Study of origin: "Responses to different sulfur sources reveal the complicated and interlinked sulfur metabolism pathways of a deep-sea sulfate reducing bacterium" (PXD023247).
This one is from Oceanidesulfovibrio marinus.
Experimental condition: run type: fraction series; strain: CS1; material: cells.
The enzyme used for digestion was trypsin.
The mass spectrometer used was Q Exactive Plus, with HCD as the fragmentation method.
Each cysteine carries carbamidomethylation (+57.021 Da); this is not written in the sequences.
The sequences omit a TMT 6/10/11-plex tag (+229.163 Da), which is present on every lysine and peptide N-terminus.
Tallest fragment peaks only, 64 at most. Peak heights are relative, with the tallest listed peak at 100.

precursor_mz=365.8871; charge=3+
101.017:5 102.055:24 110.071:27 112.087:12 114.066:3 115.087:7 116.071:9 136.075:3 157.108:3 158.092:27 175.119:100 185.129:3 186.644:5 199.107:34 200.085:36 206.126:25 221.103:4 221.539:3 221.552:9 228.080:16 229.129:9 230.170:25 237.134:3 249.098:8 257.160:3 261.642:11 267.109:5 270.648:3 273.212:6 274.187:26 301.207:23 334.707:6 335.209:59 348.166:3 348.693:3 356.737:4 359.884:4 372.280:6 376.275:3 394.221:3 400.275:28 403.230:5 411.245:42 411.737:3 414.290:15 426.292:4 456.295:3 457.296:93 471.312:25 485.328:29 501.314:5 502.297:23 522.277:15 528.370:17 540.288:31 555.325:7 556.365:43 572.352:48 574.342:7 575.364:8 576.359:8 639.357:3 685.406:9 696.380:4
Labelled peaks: 175.119 y1, 274.187 y2, 411.245 y3, 206.126 y3^2, 540.288 y4, 270.648 y4^2, 639.357 y5, 696.380 y6, 348.693 y6^2, 301.207 b1, 400.275 b2, 457.296 b3, 556.365 b4, 685.406 b5, 411.737 b6^2, 157.108 y1-18, 158.092 y1-17, 257.160 y2-17, 394.221 y3-17, 522.277 y4-18, 261.642 y4-18^2, 273.212 a1, 372.280 a2, 528.370 a4, 359.884 p-18^3, 237.134 internal HV, 249.098 internal EH-18, 267.109 internal EH, 102.055 imm. E, 110.071 imm. H, 112.087 imm. R-17, 230.170 cleaved tag
Candidates:
  AVGVEHVR, high